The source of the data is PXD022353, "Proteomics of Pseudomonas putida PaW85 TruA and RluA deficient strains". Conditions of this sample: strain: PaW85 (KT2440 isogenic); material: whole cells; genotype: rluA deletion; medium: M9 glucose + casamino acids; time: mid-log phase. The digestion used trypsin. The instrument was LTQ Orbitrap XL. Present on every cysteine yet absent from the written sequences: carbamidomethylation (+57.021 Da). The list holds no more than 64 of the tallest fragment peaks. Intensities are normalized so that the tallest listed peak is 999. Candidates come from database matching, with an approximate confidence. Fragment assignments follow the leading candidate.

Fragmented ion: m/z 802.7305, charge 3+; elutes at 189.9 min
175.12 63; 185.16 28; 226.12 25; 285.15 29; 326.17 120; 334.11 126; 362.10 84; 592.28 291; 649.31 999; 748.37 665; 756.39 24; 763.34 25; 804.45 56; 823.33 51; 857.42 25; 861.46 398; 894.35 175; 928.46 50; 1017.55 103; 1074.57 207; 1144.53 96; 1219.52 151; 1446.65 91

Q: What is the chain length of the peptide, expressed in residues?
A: A total of 24 residues.

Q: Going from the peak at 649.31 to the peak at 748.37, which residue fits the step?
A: The spacing of 99.06 matches valine (V), whose residue mass is 99.07.

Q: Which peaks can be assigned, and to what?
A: 175.12 is y1, 326.17 is internal PVE, 334.11 is b3, 592.28 is y5, 649.31 is y6, 748.37 is y7, 823.33 is b8, 861.46 is y8, 894.35 is b9, 1017.55 is y10, 1074.57 is y11, 1219.52 is b12, 1446.65 is b15

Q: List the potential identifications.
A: MSDAPSYAAPVEIGGVIVGGTVCR
Estimated confidence: confident

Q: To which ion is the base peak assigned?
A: Assignment for m/z 649.31: y6, i.e. the last 6 residues (GGTVCR), charge 1+.

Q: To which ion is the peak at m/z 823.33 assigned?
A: Peak at m/z 823.33, assigned b8: the first 8 residues (MSDAPSYA), charge 1+.